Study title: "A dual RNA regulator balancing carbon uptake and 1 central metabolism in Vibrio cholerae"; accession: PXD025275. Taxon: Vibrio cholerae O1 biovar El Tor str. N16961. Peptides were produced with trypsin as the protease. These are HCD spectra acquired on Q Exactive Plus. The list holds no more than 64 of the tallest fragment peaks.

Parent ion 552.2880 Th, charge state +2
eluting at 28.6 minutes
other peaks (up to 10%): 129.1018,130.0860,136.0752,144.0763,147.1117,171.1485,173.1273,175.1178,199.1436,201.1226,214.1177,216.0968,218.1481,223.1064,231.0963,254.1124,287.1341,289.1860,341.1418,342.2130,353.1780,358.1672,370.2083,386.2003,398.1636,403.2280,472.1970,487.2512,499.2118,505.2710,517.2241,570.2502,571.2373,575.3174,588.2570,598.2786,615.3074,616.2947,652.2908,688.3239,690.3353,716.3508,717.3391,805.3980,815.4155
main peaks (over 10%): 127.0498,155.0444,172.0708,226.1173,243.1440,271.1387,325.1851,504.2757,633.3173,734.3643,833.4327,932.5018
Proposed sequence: GNVVTETNAAK
Confidence: 0.99
Formula: C45H78N14O18
Calculated mass: 1102.5619 Da
Explained intensity: 85%
Backbone bonds with an ion: 9 of 10
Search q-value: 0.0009
Protein's organism: Vibrio cholerae
Fragment assignments: y1 +K 147.1117; y2 +A 218.1481; y3 +A 289.1860; y4 +N 403.2280; y5 +T 504.2757; y6 +E 633.3173; y7 +T 734.3643; y8 +V 833.4327; y9 +V 932.5018; b2 +GN 172.0708; b3 +V 271.1387; b4 +V 370.2083; y1-H2O 129.1018; y1-NH3 130.0860; y2-NH3 201.1226; y4-NH3 386.2003; y5-NH3 487.2512; y6-H2O 615.3074; y6-NH3 616.2947; y7-H2O 716.3508; y7-NH3 717.3391; y8-H2O 815.4155; b2-NH3 155.0444; b3-NH3 254.1124; b4-NH3 353.1780; a2 144.0763; a3 243.1440; a4 342.2130; int. VV-CO 171.1485; int. VV 199.1436; int. NV 214.1177; int. TN 216.0968; int. TE 231.0963; int. TNA 287.1341